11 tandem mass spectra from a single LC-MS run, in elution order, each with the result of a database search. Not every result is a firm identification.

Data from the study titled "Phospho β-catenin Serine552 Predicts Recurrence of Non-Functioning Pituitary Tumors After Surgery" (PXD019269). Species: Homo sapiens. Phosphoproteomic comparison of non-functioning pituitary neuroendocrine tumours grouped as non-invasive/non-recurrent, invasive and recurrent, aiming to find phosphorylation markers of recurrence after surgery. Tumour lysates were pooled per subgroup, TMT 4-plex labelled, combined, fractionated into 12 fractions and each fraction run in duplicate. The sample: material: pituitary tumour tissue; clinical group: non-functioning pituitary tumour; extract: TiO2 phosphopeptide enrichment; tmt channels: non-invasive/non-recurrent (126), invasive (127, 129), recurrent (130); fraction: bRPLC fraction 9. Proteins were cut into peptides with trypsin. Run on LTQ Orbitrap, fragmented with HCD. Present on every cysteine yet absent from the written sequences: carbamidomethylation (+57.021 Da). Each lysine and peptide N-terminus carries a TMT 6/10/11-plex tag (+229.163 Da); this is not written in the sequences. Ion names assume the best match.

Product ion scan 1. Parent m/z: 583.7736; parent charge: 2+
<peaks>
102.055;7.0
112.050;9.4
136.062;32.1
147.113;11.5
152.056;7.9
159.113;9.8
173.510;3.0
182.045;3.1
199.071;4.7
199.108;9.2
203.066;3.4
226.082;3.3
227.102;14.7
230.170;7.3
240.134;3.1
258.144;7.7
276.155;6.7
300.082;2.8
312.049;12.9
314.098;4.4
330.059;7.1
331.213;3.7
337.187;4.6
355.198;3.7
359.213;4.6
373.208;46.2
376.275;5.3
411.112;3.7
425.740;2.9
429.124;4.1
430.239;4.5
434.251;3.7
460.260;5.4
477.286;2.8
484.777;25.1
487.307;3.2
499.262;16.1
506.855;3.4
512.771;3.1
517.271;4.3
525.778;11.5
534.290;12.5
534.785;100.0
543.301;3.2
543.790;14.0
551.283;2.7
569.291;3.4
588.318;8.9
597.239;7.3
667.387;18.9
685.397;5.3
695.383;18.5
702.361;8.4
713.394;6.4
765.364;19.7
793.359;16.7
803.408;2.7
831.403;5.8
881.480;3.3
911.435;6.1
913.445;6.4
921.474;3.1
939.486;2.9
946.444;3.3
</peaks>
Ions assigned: {"b_3": 588.32, "b_4": 702.36, "intact tag": 230.17, "imm. E": 102.06, "b_5": 831.40, "b_2": 460.26, "b_1": 359.21, "y_2-17": 203.07, "a_5": 803.41}
Potential peptides:
  ETQNENNS selected as M+2 (possible)
Observed mass: 1165.533 Da (M+2 peak)

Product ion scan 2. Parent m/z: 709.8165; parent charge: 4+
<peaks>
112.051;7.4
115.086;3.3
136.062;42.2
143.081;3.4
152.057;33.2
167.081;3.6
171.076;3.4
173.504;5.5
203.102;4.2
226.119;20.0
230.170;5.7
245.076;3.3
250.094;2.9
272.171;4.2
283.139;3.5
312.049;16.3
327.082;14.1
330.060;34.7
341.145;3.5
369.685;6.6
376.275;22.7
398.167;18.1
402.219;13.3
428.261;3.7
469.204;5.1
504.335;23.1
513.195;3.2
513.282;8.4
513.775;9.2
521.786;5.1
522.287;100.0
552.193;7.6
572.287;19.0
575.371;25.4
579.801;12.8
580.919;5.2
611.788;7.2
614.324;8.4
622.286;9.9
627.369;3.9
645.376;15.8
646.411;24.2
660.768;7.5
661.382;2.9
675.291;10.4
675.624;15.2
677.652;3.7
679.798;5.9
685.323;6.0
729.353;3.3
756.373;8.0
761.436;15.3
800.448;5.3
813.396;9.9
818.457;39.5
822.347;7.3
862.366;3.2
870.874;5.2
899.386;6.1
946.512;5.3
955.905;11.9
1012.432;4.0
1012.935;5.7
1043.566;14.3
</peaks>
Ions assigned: {"b_4": 572.29, "y_20^3+ iso1": 675.62, "b_2": 402.22, "y_19^2+": 955.91, "y_20^3+": 675.29, "y_12^2+": 622.29, "b_7": 813.40, "y_6": 614.32, "b_6": 756.37, "y_16^2+": 822.35, "y_18^2+": 899.39, "y_13^2+": 679.80, "y_20^2+ iso1": 1012.94, "intact tag": 230.17, "y_17^2+": 870.87, "y_17^3+": 580.92, "y_2": 272.17, "y_20^2+": 1012.43, "y_4": 428.26, "y_7": 729.35, "y_17-17^2+": 862.37}
Potential peptides:
  GDP[+15.9949]GPSGP[+15.9949]P[+15.9949]GPP[+15.9949]GDDGERGDDGEVGPR (likely)
Observed mass: 2835.237 Da

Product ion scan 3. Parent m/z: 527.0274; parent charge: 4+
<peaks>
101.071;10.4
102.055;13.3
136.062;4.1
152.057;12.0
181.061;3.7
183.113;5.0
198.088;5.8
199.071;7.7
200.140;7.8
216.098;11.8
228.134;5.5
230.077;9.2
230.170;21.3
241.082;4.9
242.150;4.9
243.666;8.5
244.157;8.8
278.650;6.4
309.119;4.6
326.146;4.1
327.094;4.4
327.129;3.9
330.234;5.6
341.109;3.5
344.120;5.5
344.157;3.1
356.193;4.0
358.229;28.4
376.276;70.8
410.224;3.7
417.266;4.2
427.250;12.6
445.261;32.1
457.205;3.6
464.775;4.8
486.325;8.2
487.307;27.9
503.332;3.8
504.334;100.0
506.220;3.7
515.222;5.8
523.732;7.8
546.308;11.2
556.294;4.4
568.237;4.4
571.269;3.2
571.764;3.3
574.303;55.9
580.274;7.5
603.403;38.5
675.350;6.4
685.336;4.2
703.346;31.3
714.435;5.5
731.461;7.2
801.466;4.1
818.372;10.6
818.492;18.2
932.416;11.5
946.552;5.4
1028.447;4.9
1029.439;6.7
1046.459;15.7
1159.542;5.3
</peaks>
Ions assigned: {"y_2": 504.33, "y_1": 376.28, "b_3": 574.30, "y_3": 603.40, "b_2": 445.26, "b_4": 703.35, "b_1": 358.23, "y_2-17": 487.31, "intact tag": 230.17, "y_5": 818.49, "b_7": 1046.46, "imm. E": 102.06, "b_2-18": 427.25, "int. QS": 216.10, "b_6": 932.42, "a_3": 546.31, "b_5": 818.37, "imm. Q": 101.07, "int. N[+0.9840]N": 230.08, "y_2-17^2+": 244.16, "y_2-18": 486.33, "int. NL-28": 200.14, "y_4": 731.46, "b_7-17": 1029.44, "a_4": 675.35, "int. QS-18": 198.09, "a_1": 330.23, "y_4-17": 714.44, "int. N[+0.9840]NN": 344.12, "int. NL": 228.13, "y_6": 946.55, "b_8": 1159.54, "int. LQ": 242.15, "b_7-18": 1028.45, "y_6-18^2+": 464.78, "b_3-18": 556.29, "b_4-18": 685.34, "a_2": 417.27, "y_5-17": 801.47, "int. QSQ-18": 326.15, "int. NLQ": 356.19, "int. N[+0.9840]NNL": 457.21, "int. QSQ": 344.16}
Potential peptides:
  QSEEN[+0.9840]NNLQSQVQK (probable)
  QSEENN[+0.9840]NLQSQVQK (unlikely)
Positional isomers that this scan does not fully resolve.
Elemental formula: C81[13C]8H147N23[15N]2O33
Precursor mass error: +0.1 ppm
Bonds covered: 13 of 13
Observed mass: 2104.080 Da

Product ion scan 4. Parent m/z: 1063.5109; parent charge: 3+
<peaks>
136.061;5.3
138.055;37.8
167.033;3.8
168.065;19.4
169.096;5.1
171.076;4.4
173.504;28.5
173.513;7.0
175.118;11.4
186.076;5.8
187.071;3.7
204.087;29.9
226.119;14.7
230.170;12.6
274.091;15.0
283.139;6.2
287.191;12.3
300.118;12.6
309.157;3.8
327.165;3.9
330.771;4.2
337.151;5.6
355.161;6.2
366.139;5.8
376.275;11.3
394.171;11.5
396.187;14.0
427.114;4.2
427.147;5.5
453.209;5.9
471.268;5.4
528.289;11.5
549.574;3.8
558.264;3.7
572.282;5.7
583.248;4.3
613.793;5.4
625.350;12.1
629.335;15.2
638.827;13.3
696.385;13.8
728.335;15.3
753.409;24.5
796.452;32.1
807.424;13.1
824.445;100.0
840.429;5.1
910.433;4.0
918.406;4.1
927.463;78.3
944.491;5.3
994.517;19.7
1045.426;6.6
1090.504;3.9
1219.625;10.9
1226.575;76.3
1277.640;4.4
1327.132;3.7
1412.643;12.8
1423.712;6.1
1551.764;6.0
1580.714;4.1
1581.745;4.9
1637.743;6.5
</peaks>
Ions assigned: {"b_8": 824.45, "y_10": 927.46, "y_13": 1226.58, "a_8": 796.45, "b_7": 753.41, "b_10": 994.52, "y_7": 629.34, "int. PQ": 226.12, "int. P[+15.9949]GPQ": 396.19, "b_6": 696.39, "y_15": 1412.64, "intact tag": 230.17, "int. GEP[+15.9949]": 300.12, "b_1": 287.19, "b_5": 625.35, "y_6": 528.29, "y_1": 175.12, "b_12": 1219.63, "y_18": 1637.74, "int. PAGE": 355.16, "int. GPQ": 283.14, "b_14": 1423.71, "b_15": 1551.76, "int. P[+15.9949]GPQG": 453.21, "y_13^2+": 613.79, "y_5": 471.27, "int. PA": 169.10, "int. P[+15.9949]G": 171.08, "y_17": 1580.71, "y_10-17": 910.43, "int. TGPA": 327.17, "int. GE": 187.07, "int. PQGFQ": 558.26}
Potential peptides:
  GPP[+15.9949]GAAGAP[+15.9949]GPQGFQGPAGEP[+15.9949]GEP[+15.9949]GQTGPAGAR (likely)
Observed mass: 3187.511 Da

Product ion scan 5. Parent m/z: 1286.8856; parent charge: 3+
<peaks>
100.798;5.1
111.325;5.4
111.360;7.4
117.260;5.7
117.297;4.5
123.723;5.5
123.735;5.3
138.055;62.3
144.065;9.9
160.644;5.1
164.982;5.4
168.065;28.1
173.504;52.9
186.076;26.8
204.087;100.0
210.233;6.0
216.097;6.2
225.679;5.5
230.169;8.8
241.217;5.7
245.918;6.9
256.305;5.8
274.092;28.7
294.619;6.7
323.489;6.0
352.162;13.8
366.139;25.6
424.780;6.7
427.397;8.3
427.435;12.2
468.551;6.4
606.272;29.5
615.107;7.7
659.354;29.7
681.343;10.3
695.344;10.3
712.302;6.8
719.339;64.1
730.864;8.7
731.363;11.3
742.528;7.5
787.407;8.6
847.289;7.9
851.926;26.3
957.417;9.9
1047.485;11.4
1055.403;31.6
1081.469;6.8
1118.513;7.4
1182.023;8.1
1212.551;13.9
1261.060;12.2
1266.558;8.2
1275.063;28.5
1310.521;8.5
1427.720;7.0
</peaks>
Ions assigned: {"b_5": 719.34, "y_10": 1055.40, "y_6": 606.27, "b_21^2+": 1275.06, "b_14^2+": 851.93, "y_13-98": 1212.55, "b_8": 1047.49, "b_12^2+ iso1": 731.36, "b_11^2+": 695.34, "y_10-98": 957.42, "intact tag": 230.17, "b_12^2+": 730.86, "b_13^2+": 787.41, "y_13": 1310.52, "b_21-17^2+": 1266.56, "b_19^2+": 1182.02, "y_2-18": 216.10}
Potential peptides:
  GSETDGRDQTIALEECNQEGEPGTPANS[+79.9663]PSSTSQ (probable)
Elemental formula: C147[13C]4H242N44[15N]O69PS
Precursor mass error: -0.6 ppm
Bonds covered: 10 of 33
Observed mass: 3857.635 Da

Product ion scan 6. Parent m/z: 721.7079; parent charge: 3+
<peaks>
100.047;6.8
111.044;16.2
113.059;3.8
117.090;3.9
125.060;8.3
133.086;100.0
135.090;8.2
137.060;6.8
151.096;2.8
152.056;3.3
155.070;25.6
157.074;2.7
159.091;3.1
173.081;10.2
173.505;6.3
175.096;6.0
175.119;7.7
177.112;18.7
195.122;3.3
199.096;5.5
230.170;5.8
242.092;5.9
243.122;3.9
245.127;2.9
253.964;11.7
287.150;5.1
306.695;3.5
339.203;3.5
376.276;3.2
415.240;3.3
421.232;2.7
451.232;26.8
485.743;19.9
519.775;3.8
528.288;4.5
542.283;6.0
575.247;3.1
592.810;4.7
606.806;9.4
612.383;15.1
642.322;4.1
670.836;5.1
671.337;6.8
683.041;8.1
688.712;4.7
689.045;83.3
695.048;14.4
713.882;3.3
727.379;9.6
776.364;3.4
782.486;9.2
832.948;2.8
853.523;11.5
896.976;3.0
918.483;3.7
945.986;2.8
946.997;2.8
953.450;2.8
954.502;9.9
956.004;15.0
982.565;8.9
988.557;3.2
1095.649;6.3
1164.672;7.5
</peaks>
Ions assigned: {"precursor-98^3+": 689.05, "b_6^2+": 451.23, "b_7-98^2+": 485.74, "y_5": 612.38, "y_8": 853.52, "b_12-98^2+": 727.38, "b_9-98^2+": 606.81, "y_7": 782.49, "y_9": 982.57, "y_1": 175.12, "y_11-98": 1164.67, "b_11-98^2+ iso1": 671.34, "y_10": 1095.65, "b_8-98^2+": 542.28, "intact tag": 230.17, "b_11-98^2+": 670.84, "b_10-98^2+": 642.32, "y_5^2+": 306.70, "int. PLQ": 339.20, "b_12^2+": 776.36}
Potential peptides:
  PSSREDS[+79.9663]LEAGLPLQVR (confident)
Elemental formula: C86[13C]4H153N25[15N]O33P
Precursor mass error: +3.8 ppm
Bonds covered: 7 of 16
Observed mass: 2162.102 Da

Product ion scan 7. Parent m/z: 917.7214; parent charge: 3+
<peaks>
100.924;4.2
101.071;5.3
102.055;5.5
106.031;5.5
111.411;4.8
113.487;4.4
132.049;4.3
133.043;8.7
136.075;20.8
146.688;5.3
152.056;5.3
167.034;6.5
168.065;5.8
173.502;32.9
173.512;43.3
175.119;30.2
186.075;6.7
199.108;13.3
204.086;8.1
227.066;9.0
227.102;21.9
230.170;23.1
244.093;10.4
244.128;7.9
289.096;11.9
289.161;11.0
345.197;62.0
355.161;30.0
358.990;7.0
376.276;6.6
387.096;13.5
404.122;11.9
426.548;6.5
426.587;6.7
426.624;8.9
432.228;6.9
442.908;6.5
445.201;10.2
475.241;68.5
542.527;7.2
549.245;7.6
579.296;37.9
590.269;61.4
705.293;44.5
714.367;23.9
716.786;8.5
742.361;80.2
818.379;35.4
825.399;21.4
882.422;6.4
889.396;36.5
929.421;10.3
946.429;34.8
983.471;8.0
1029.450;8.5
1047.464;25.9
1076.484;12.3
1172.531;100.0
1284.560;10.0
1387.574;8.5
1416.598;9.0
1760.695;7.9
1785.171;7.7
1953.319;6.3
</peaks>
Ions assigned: {"y_9": 1172.53, "b_4": 742.36, "y_3": 475.24, "b_1": 345.20, "y_4": 590.27, "y_5": 705.29, "b_3": 579.30, "b_5": 889.40, "y_6": 818.38, "y_1": 175.12, "int. PEQ": 355.16, "b_7": 1047.46, "a_4": 714.37, "intact tag": 230.17, "int. EP": 227.10, "b_5-64": 825.40, "imm. Y": 136.08, "int. EP-28": 199.11, "int. CQ": 289.10, "int. CQD": 404.12, "y_2": 289.16, "int. QD": 244.09, "y_11": 1416.60, "imm. C(cam)": 133.04, "b_7-18": 1029.45, "b_7-64": 983.47, "b_2": 432.23, "b_6-64": 882.42, "imm. E": 102.06, "imm. Q": 101.07}
Potential peptides:
  N[+0.9840]SFYM[+15.9949]GTCQDEPEQLDDWNR (confident)
Elemental formula: C113[13C]4H168N29[15N]O43S2
Precursor mass error: -0.1 ppm
Bonds covered: 14 of 19
Observed mass: 2750.142 Da

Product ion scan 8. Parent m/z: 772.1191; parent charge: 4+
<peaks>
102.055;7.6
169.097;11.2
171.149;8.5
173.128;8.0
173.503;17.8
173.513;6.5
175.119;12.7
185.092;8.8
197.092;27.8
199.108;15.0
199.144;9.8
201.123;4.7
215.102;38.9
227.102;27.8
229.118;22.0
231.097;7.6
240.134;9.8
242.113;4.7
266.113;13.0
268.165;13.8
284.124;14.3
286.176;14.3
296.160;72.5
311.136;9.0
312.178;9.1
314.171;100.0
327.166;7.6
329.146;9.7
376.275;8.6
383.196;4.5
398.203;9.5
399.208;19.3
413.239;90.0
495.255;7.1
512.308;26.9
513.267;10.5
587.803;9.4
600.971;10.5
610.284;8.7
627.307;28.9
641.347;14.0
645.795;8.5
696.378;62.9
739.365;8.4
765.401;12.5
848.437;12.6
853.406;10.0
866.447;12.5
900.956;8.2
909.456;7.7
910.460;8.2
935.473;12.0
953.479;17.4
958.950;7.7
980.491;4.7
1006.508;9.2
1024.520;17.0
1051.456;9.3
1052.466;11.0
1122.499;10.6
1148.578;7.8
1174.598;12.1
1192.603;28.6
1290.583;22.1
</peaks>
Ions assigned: {"y_1": 175.12, "imm. E": 102.06}
Potential peptides:
  YRNRSPSDSDMEDYSPPPSLSEVAR selected as M+1 (unlikely)
  ASSPNSTVSN[+0.9840]TSTEGFGGIMSFASSLYR (unlikely)
  ASSPN[+0.9840]STVSNTSTEGFGGIMSFASSLYR (unlikely)
Observed mass: 3084.447 Da (M+1 peak)

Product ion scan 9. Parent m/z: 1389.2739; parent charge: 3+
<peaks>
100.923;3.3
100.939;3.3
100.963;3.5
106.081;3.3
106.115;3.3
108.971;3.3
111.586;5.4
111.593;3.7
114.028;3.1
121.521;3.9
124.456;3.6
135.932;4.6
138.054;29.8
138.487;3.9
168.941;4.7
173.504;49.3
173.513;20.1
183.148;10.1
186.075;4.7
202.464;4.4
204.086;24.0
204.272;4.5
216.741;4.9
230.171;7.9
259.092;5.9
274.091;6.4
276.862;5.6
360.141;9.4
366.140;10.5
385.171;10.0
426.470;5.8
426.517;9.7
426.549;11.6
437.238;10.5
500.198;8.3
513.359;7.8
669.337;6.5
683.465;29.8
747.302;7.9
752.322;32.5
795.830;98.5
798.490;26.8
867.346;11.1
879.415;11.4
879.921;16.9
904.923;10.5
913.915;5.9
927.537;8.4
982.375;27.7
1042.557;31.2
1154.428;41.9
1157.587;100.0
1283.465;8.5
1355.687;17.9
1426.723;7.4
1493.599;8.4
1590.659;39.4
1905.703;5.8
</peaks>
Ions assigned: {"b_9": 1157.59, "y_14^2+": 795.83, "y_10": 1154.43, "y_14": 1590.66, "y_6": 752.32, "b_8": 1042.56, "b_5": 683.47, "y_8": 982.38, "b_6": 798.49, "b_11": 1355.69, "y_7": 867.35, "int. PPLE": 437.24, "int. DPTA": 385.17, "int. TEE": 360.14, "y_11": 1283.47, "y_13": 1493.60, "b_7": 927.54, "int. PTADD": 500.20, "y_13^2+": 747.30, "intact tag": 230.17, "b_3": 513.36, "b_12": 1426.72, "y_2-18": 259.09}
Potential peptides:
  LGLGIDEDDPTADDTSAAVTEEMPPLEGDDDTSRMEE (probable)
Elemental formula: C167[13C]4H270N41[15N]O74S2
Precursor mass error: -4.9 ppm
Bonds covered: 15 of 36
Observed mass: 4164.800 Da

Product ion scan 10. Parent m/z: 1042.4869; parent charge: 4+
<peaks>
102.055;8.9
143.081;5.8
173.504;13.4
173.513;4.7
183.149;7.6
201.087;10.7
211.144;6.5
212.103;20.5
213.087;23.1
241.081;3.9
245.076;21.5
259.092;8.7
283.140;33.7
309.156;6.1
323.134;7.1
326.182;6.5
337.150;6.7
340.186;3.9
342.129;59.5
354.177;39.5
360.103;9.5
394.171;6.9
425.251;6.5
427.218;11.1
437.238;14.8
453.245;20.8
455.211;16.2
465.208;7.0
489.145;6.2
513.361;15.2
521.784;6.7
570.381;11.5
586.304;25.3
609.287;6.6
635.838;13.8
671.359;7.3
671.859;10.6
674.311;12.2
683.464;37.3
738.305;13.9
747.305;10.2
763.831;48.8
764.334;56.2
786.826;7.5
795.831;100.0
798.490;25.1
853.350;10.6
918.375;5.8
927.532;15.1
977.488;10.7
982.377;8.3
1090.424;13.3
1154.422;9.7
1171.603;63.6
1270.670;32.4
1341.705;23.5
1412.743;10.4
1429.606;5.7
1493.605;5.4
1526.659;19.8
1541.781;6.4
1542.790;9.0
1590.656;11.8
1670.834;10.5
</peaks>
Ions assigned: {"y_14^2+": 795.83, "b_9": 1171.60, "int. PDE": 342.13, "y_14-64^2+ iso1": 764.33, "y_14-64^2+": 763.83, "int. PNAA": 354.18, "b_5": 683.46, "int. PNA": 283.14, "b_10": 1270.67, "b_6": 798.49, "b_11": 1341.71, "int. PD": 213.09, "int. DE": 245.08, "int. PNAAV": 453.25, "int. PN": 212.10, "y_14-64": 1526.66, "int. PDEI": 455.21, "b_3": 513.36, "b_7": 927.53, "int. EIPP": 437.24, "y_6": 738.31, "y_10-64": 1090.42, "y_6-64": 674.31, "y_14": 1590.66, "b_4": 570.38, "int. AE": 201.09, "b_14": 1670.83, "b_12": 1412.74, "y_13^2+": 747.31, "y_10": 1154.42, "int. DED": 360.10, "b_13 iso1": 1542.79, "imm. E": 102.06, "y_2-18": 259.09, "y_8": 982.38, "int. IP-28": 183.15, "y_14-18^2+": 786.83, "int. PPLEGD": 609.29, "int. IP": 211.14, "b_13": 1541.78, "int. DEDE": 489.15, "int. AA": 143.08, "y_8-64": 918.38, "y_13-64": 1429.61, "y_13": 1493.61, "int. EIP": 340.19}
Potential peptides:
  LGLGIDEDEVAAEEPNAAVPDEIPPLEGDEDASRM[+15.9949]EE (probable)
Elemental formula: C172[13C]4H277N42[15N]O71S
Precursor mass error: -0.6 ppm
Bonds covered: 16 of 36
Observed mass: 4165.918 Da

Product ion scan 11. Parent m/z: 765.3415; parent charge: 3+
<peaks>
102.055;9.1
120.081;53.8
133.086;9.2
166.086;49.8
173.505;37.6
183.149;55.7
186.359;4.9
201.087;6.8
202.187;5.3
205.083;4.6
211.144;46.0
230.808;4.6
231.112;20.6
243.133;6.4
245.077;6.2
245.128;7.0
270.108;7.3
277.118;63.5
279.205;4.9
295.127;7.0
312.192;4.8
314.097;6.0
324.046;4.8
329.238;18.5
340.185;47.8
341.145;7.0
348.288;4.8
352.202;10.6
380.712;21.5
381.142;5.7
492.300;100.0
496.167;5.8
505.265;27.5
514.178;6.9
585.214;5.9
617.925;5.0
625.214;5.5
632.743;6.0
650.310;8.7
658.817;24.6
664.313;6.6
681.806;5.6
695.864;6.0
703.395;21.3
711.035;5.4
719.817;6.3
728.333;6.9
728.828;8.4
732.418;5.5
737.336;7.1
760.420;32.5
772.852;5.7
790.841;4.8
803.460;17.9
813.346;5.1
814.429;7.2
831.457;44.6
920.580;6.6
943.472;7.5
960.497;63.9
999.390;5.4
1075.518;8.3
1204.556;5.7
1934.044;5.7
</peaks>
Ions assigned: {"b_2": 492.30, "b_7": 960.50, "y_2-18": 277.12, "int. PL-28": 183.15, "imm. F": 120.08, "y_1": 166.09, "int. PLE": 340.19, "int. PL": 211.14, "b_6": 831.46, "b_5": 760.42, "y_4": 505.27, "b_4": 703.40, "b_1": 329.24, "a_6": 803.46, "imm. E": 102.06, "b_8": 1075.52, "b_7-17": 943.47, "b_6-17": 814.43, "y_2": 295.13, "int. FP": 245.13, "int. AE": 201.09, "int. LE": 243.13, "int. ED": 245.08, "b_9": 1204.56, "a_5": 732.42}
Potential peptides:
  VYPNGAEDES[+79.9663]AEAFPLEF (confident)
Elemental formula: C98[13C]4H146N20[15N]O37P
Precursor mass error: -0.2 ppm
Bonds covered: 11 of 17
Observed mass: 2293.003 Da